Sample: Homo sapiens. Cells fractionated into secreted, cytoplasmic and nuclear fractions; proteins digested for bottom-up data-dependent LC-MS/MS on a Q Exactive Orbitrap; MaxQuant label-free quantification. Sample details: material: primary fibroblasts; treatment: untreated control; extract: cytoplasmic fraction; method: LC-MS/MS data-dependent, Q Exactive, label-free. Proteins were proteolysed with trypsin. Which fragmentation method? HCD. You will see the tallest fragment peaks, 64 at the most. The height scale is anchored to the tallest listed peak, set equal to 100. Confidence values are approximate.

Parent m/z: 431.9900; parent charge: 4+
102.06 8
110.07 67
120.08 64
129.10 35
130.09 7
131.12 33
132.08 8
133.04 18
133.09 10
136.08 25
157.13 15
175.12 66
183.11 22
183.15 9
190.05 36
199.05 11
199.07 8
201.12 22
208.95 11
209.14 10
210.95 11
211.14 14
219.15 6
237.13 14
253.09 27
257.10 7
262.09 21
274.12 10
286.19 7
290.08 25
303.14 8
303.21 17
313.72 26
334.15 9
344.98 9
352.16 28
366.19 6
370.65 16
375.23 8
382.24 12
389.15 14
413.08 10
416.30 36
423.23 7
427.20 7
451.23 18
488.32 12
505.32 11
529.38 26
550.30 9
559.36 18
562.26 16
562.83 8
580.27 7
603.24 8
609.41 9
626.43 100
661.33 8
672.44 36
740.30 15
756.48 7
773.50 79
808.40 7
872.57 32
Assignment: LC[Carbamidomethyl]EVVDHVFPLLKR, probable, 90%
Calculated monoisotopic mass: 1723.9443 Da; Precursor error: -7.8 ppm; Intensity explained: 61%; Bonds covered: 10 of 13; Neutral mass: 1723.931 Da; Order not shown by the fragments: L1-C2, E3-V5
Assignments:
mz,ion
175.12,y1
303.21,y2
416.30,y3
529.38,y4
626.43,y5
313.72,y5++
773.50,y6
872.57,y7
505.32,y8++
562.83,y9++
274.12,b2
427.20,b7++
286.19,y2-NH3
609.41,y5-NH3
756.48,y6-NH3
183.15,internal-PL-CO
209.14,internal-HV-CO
211.14,internal-PL
237.13,internal-HV
253.09,internal-DH
262.09,internal-C[Carbamidomethyl]E-CO
290.08,internal-C[Carbamidomethyl]E
352.16,internal-VDH
389.15,internal-C[Carbamidomethyl]EV
451.23,internal-VVDH
102.06,imm(E)
110.07,imm(H)
120.08,imm(F)
133.04,imm(C(cam))